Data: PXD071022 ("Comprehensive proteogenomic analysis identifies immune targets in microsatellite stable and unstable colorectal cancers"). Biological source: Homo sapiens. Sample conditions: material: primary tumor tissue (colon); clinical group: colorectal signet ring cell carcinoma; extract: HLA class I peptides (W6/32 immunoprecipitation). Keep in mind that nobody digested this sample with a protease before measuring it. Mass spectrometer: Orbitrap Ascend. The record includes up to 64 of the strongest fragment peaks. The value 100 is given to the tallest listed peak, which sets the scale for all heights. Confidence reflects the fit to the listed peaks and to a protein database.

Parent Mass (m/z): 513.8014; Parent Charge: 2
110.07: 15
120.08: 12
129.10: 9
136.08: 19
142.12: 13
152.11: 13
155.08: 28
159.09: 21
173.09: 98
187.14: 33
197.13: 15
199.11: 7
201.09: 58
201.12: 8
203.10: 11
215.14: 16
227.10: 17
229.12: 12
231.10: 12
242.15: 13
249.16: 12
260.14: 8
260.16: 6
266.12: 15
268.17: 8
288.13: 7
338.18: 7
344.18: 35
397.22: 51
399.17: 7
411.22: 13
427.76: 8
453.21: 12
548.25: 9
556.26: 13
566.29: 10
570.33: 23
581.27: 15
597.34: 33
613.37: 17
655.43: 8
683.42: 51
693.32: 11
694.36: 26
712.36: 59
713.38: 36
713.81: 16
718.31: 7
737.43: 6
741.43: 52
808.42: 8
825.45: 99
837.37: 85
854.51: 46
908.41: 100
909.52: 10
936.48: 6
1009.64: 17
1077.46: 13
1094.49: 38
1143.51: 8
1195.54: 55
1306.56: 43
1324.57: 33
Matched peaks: 155.08 b2-H2O, 173.09 b2, 229.12 y2-H2O, 268.17 b3-H2O, 344.18 y3, 427.76 y7^2, 570.33 b5, 613.37 y5, 655.43 a6, 683.42 b6, 741.43 y6, 854.51 y7, 909.52 b8
Proposed peptide: ATIQRIPEV (99%)
Elemental formula: C45H79N13O14
Matched intensity: 25%
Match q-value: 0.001
Protein match: Beta-1,3-galactosyl-O-glycosyl-glycoprotein beta-1,6-N-acetylglucosaminyltransferase (GCNT1, Q02742)
Residues: 324-332
Species: Homo sapiens
Observed mass: 1025.588 Da
Order not fixed by the main ion series: A1-T2, P7-E8
Probable second peptide in the scan: AEIDSIHQL [z=2] - 201.09 b2, 260.16 y2, 397.22 y3, 597.34 y5, 712.36 y6, 825.45 y7